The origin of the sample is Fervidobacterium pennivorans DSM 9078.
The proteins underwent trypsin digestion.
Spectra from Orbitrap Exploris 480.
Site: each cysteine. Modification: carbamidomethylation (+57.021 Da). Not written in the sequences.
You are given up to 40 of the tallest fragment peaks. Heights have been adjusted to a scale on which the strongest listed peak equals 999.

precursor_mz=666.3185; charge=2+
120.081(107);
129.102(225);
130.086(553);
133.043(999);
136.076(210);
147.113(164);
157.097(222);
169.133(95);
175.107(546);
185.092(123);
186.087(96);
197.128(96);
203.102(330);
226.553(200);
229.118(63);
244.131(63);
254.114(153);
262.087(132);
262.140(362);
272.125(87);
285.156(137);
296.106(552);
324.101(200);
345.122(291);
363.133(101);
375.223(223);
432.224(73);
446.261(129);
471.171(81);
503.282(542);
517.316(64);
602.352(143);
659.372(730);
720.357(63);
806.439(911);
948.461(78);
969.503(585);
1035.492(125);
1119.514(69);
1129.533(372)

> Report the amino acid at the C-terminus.
K, that is, lysine.

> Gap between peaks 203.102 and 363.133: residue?
Gap of 160.031 observed, consistent with residue mass 160.031 for cysteine (C) with carbamidomethylation.

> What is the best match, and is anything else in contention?
1) TTCYFGVGAIDK (confidence 99%)

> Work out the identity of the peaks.
120.081 = imm. F; 129.102 = y1-H2O; 130.086 = y1-NH3; 133.043 = imm. C(cam); 136.076 = imm. Y; 147.113 = y1; 157.097 = int(GV); 175.107 = a2; 185.092 = b2-H2O; 203.102 = b2; 229.118 = int(ID); 244.131 = y2-H2O; 262.087 = int(TC); 262.140 = y2; 285.156 = int(GVGA); 296.106 = int(CY-CO); 324.101 = int(CY); 345.122 = b3-H2O; 363.133 = b3; 375.223 = y3; 446.261 = y4; 471.171 = int(CYF); 503.282 = y5; 602.352 = y6; 659.372 = y7; 806.439 = y8; 969.503 = y9; 1129.533 = y10

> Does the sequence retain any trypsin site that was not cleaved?
Zero missed sites.

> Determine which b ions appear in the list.
b2 and b3.

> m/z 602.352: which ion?
The peak at m/z 602.352 is y6: the last 6 residues (VGAIDK), charge 1+.

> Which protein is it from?
Alcohol dehydrogenase, class IV (Ferpe_1767, H9UE77), residues 18 to 29.